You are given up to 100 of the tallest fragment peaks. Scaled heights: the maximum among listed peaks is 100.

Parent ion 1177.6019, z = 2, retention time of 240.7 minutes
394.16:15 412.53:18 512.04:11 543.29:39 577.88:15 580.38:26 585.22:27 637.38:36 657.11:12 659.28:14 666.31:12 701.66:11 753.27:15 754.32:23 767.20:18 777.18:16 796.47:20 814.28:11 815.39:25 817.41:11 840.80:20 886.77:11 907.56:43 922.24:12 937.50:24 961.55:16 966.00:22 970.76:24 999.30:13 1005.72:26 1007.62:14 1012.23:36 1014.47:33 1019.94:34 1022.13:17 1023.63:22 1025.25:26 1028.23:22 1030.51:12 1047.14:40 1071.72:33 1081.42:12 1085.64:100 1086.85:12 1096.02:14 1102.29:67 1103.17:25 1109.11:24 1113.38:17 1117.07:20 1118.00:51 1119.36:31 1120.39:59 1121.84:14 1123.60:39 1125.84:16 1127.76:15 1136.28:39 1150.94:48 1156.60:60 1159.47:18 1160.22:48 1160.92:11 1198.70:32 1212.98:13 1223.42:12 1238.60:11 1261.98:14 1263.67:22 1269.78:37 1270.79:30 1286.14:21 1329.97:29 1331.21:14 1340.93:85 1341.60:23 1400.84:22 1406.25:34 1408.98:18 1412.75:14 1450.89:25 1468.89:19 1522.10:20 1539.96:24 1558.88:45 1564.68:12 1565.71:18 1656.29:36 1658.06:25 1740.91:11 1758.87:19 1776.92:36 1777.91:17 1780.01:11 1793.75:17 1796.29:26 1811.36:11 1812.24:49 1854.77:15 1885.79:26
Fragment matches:
mz,ion
543.29,y5
815.39,y8
1014.47,y10
1085.64,y11
1198.70,y12
1400.84,y14
1558.88,y16
796.47,b7
1156.60,b11
1269.78,b12
1468.89,b14
1539.96,b15
1740.91,b17
580.38,b5-NH3
937.50,b9-NH3
1007.62,b10-H2O
1450.89,b14-H2O
1270.79,b12 isotope
Top candidate: QNILQQAGTAMLAQANSAPNSIL
Chance of being right: 0.98
Other candidates: none
Modified residues: none; Theoretical neutral mass: 2353.2060 Da; Cleavages seen: 9 of 22; Peptide ends: one end was not made by the enzyme

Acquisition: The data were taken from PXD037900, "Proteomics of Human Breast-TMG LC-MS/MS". Sample details: organism: Homo sapiens; material: decellularized breast tissue extracellular matrix; method: nanoLC-MS/MS, LTQ-Orbitrap Elite. The digest was prepared with trypsin. MS2 fragmentation method: CID. MS2 resolution: low (0.5 m/z tolerance).